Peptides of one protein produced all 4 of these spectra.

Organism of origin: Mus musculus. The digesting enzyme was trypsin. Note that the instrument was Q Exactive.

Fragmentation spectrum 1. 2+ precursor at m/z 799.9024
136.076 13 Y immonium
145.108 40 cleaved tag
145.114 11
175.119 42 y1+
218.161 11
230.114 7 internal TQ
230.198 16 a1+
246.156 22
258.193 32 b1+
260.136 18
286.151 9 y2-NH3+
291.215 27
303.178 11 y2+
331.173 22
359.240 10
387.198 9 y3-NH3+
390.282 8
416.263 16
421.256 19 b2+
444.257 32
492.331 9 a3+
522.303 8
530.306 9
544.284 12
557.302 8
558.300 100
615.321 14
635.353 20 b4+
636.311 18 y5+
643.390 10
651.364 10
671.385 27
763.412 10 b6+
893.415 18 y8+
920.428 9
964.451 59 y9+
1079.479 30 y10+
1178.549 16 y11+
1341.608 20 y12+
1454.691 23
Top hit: (itraq4)-LYVDAGAETMTQR
Posterior probability: 99%
Other candidates: none close

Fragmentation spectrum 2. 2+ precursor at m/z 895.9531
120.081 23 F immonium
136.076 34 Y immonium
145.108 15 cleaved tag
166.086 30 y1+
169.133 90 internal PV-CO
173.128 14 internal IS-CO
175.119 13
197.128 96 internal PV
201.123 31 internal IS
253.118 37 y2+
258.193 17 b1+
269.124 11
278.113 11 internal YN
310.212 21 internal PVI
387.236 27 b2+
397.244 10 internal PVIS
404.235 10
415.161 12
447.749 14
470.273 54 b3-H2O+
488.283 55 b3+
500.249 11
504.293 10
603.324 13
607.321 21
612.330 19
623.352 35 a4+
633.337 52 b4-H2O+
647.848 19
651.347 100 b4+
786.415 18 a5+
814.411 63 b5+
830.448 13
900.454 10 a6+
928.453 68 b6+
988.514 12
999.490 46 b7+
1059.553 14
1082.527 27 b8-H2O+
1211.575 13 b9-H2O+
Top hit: (itraq4)-LETYYNATEPVISF
Posterior probability: 99%
Other candidates: none close

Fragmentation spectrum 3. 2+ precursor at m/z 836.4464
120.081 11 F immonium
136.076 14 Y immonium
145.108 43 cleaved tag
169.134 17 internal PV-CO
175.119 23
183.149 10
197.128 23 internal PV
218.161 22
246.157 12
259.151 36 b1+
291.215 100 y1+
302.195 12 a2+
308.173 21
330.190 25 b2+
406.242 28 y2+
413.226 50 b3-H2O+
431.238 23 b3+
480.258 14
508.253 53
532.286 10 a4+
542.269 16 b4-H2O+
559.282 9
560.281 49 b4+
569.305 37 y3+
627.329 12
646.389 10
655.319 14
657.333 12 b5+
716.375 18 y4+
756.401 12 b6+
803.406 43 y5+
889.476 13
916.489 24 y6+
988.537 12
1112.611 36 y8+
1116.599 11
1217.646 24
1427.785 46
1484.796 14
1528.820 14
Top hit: (itraq4)-NATEPVISFYDK(itraq4)
Posterior probability: 99%
Other candidates: none close

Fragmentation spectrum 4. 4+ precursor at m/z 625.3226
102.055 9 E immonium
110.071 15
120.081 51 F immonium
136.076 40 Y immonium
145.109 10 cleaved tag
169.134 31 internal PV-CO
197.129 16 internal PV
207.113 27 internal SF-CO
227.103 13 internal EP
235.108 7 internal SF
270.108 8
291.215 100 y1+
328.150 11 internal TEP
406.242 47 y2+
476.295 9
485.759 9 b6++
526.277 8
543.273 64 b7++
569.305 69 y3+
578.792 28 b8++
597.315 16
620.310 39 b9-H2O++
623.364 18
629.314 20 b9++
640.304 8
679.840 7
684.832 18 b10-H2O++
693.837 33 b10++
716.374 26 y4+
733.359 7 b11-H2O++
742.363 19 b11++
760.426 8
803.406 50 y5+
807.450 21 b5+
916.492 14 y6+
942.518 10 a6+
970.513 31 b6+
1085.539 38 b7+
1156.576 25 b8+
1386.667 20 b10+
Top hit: (itraq4)-RLETYYN(deam)ATEPVISFYDK(itraq4)
Posterior probability: 99%
Other candidates: none close

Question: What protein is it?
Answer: Adenylate kinase isoenzyme 1 (Ak1, Q9R0Y5).

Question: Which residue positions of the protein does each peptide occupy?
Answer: LYVDAGAETMTQR (116-128), RLETYYNATEPVISFYDK (149-166), LETYYNATEPVISF (150-163), NATEPVISFYDK (155-166).

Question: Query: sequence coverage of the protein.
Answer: The coverage comes to 31 of 194 residues, or 16%.